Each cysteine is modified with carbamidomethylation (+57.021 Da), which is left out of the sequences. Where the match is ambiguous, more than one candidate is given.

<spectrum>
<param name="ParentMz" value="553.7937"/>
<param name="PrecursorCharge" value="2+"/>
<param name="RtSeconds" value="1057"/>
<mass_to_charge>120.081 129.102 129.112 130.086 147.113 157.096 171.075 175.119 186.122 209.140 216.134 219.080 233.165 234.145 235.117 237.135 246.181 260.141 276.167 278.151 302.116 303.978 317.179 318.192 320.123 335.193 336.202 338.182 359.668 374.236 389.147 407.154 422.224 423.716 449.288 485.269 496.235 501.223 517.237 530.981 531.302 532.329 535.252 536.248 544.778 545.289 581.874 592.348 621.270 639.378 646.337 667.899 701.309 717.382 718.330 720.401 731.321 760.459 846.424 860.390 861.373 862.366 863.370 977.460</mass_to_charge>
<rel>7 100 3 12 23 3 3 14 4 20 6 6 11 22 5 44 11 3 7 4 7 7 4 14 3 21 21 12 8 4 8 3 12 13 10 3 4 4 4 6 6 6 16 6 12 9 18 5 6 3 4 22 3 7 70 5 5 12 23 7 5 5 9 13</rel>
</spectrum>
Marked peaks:
175.119 y1 +R
621.270 y5
718.330 y6 +P
359.668 y6²⁺
846.424 y7 +K
423.716 y7²⁺
646.337 b5
701.309 y6-NH3
233.165 a2
120.081 immonium F
129.112 immonium R
Candidate peptides:
* LFKPCASQR (almost certain)
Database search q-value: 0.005
Species: Homo sapiens
Stretches of unproven order: L1-F2, A6-Q8

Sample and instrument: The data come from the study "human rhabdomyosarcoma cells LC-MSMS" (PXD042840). The sample was prepared from Homo sapiens. Sample details: run type: blank. Digestion of the proteins employed trypsin. Fragmentation by HCD; spectra measured on Q Exactive HF.